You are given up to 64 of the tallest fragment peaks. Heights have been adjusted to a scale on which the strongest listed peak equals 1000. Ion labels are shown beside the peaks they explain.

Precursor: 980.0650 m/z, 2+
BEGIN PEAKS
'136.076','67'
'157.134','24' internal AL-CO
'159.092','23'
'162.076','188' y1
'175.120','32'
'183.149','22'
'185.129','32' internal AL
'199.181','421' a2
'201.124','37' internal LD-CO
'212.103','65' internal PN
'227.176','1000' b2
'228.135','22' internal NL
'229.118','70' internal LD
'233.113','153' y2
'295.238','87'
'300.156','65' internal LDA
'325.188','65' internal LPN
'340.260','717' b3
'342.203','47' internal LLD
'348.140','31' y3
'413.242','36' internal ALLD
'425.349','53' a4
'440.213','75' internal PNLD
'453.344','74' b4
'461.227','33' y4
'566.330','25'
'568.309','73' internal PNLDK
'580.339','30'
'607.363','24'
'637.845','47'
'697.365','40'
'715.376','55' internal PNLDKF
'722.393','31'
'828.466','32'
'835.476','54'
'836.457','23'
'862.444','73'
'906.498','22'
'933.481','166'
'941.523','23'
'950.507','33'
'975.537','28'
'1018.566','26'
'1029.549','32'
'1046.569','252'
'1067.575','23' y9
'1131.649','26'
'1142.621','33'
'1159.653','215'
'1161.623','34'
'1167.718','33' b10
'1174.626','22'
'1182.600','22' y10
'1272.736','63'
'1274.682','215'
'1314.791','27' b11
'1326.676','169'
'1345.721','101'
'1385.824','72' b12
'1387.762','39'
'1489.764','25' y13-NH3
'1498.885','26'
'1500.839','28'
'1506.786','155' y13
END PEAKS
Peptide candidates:
  IIILPNLDKFFALLDAE(me)	0.90
Elemental formula: C95H151N19O25
Mass error: +1.3 ppm
Share of listed intensity explained: 63%
Bonds covered: 12 of 16
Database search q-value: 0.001
Measured neutral mass: 1958.115 Da
Residues the ladder does not order: P5-L7, K9-F10

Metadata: The sample was sourced from Maribacter sp. MAR_2009_72. The sample: strain: MAR_2009_72 (DSM 29384); material: cells; medium: HaHa_100V with 0.3 g/L casamino acids; treatment: galactose; dose: 2 g/L; time: harvest at OD600 0.25. Digest: trypsin. Instrument used: Q Exactive HF. Fragmentation used: HCD.